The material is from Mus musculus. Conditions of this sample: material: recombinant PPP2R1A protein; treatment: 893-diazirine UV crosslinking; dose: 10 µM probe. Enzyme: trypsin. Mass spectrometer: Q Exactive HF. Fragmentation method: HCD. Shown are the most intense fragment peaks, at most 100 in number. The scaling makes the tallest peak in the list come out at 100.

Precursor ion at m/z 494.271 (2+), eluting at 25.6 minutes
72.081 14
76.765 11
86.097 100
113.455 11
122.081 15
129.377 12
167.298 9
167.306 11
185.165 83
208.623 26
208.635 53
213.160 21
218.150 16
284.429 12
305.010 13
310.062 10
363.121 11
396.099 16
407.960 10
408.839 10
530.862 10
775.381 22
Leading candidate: IVELAEDAK - very low, 30%
Neutral mass: 986.527 Da
Peak assignments:
72.081 → imm(V)
86.097 → imm(L/I)
185.165 → a2
213.160 → b2
218.150 → y2
775.381 → y7